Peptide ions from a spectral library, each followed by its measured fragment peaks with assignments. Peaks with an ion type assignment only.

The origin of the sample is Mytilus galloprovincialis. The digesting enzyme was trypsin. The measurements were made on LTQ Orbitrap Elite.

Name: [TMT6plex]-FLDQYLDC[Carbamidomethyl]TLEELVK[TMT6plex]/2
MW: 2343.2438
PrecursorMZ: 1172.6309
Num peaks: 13
136.08 7 imm Y
230.17 100 whole tag
349.25 19 a1
376.28 26 y1
377.24 34 b1
475.35 11 y2
490.32 15 b2
588.43 15 y3
605.35 83 b3
705.41 15 a4
733.41 40 b4
896.47 24 b5
1124.58 30 b7
Match confidence: almost certain

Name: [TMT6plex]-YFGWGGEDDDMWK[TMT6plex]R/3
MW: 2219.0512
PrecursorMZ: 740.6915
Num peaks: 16
120.08 16 imm F
136.08 13 imm Y
159.09 35 imm W
175.12 17 y1
230.17 100 whole tag
365.24 16 a1
393.23 20 b1
512.31 5 a2
515.35 6 y2-NH3
540.30 11 b2
597.32 11 b3
701.43 7 y3-NH3
755.41 7 a4
783.40 8 b4
840.42 5 b5
964.52 5 y5
Match confidence: almost certain